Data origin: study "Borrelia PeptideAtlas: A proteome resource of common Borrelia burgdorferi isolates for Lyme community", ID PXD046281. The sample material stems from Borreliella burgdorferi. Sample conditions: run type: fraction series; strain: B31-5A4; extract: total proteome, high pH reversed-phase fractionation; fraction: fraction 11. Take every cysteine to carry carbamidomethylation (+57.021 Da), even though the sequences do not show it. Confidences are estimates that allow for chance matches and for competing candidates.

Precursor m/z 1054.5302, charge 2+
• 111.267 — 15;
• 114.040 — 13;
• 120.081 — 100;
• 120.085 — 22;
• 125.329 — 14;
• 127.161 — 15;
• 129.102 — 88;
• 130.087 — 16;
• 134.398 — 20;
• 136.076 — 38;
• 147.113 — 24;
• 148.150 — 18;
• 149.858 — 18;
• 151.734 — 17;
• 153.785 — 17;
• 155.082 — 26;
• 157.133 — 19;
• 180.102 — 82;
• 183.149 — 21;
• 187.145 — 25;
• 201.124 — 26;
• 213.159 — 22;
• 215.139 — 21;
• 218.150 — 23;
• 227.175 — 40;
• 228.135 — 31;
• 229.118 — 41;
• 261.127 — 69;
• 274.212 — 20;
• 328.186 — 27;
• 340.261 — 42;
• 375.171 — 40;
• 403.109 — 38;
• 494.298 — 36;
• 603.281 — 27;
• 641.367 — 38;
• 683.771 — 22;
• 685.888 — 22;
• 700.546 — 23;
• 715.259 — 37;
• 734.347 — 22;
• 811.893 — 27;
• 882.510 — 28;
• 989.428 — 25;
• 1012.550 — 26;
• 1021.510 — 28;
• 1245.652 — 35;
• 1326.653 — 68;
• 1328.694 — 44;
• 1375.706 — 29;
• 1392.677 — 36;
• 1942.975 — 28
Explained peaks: imm(F) 120.081 | y1-H2O 129.102 | y1-NH3 130.087 | imm(Y) 136.076 | y1 147.113 | y2-NH3 201.124 | y2 218.150 | b2 261.127 | b3 375.171 | y4 494.298 | b5 603.281 | y5 641.367 | y7 882.510 | y10 1245.652 | y11-CH4SO 1328.694 | y11 1392.677
Likeliest peptide: LM[Oxidation]NLDIM[Oxidation]AYEQLFYLAK
Estimated confidence: 99%
Formula: C97H150N20O28S2
Calculated mass: 2107.0370 Da
Mass error: +4.2 ppm
Neutral mass: 2107.046 Da